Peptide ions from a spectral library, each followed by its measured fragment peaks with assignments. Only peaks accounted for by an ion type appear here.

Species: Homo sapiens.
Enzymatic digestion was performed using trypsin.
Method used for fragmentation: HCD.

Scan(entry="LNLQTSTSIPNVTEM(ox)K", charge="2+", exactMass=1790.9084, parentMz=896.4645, mz_array=[129.102, 130.086, 147.113, 200.139, 228.134, 294.148, 341.218, 524.239, 834.402, 947.480, 1034.520, 1135.561, 1222.595, 1323.644], intensity_array=[0.41, 0.13, 0.32, 0.11, 0.89, 0.20, 0.32, 0.23, 1.00, 0.12, 0.14, 0.11, 0.20, 0.25], ion=["y1-H2O", "y1-NH3", "y1", "a2", "b2", "y2", "b3", "y4", "y7", "y8", "y9", "y10", "y11", "y12"])
Reliability: secure, 99%

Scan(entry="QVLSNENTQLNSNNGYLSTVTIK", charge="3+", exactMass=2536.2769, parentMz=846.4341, mz_array=[129.102, 130.086, 136.076, 147.113, 200.139, 228.134, 341.219, 361.245, 648.393, 654.310, 761.478, 924.544, 981.569, 997.460, 1014.481, 1410.722], intensity_array=[0.69, 0.46, 0.74, 1.00, 0.87, 0.85, 0.28, 0.62, 0.62, 0.21, 0.69, 0.22, 0.47, 0.23, 0.22, 0.25], ion=["y1-H2O", "y1-NH3", "Y immonium", "y1", "a2", "b2", "b3", "y3", "y6", "b6-NH3", "y7", "y8", "y9", "b9-NH3", "b9", "y13"])
Reliability: secure, 99%